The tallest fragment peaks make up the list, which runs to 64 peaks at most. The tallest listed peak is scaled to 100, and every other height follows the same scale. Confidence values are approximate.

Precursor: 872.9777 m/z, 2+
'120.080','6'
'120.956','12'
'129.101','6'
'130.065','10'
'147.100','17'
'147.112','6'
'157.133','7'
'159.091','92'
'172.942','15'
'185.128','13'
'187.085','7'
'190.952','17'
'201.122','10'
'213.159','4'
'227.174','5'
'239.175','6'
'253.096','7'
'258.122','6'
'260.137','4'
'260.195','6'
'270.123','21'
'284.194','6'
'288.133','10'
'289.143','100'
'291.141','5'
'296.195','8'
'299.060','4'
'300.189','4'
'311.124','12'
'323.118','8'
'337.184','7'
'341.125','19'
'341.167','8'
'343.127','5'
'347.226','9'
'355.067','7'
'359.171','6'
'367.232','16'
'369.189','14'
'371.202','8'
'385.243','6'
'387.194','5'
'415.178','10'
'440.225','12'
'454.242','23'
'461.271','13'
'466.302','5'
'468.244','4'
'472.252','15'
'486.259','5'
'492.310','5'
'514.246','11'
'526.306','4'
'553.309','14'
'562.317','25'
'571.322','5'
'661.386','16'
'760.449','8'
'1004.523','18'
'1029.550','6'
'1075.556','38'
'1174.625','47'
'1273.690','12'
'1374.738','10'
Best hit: LAWTVVAS(fo)EVVTNSLK (very likely)
PTMs: formylation on S8
Calculated monoisotopic mass: 1743.9407 Da
Precursor error: +0.1 ppm
Cleavages seen: 13 of 15
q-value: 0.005
Observed mass: 1743.941 Da
Order not shown by the fragments: L1-A2, S8-E9
Ion assignments: 159.091 [imm. W], 1174.625 [y11], 1075.556 [y10], 562.317 [y5], 454.242 [b4-H2O], 270.123 [int(WT-H2O)], 1004.523 [y9], 661.386 [y6], 472.252 [b4], 553.309 [b5-H2O], 461.271 [y4], 185.128 [b2], 1273.690 [y12], 1374.738 [y13], 201.122 [int(TV)], 415.178 [int(VAS(fo)E)], 288.133 [int(WT)], 347.226 [y3], 371.202 [b3], 760.449 [y7], 157.133 [a2], 260.195 [y2], 258.122 [int(AW)], 147.112 [y1], 359.171 [int(AWT)], 129.101 [y1-H2O], 571.322 [b5], 260.137 [int(WT-CO)], 300.189 [int(TVV)]

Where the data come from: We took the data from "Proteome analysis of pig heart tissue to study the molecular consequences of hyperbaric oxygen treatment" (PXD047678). Sample origin: Sus scrofa domesticus. Recorded for this sample: material: heart tissue (left ventricle); treatment: control (normobaric ventilation); extract: Triton X-100 soluble supernatant. Digest: trypsin. Mass spectrometer Q Exactive, fragmentation HCD.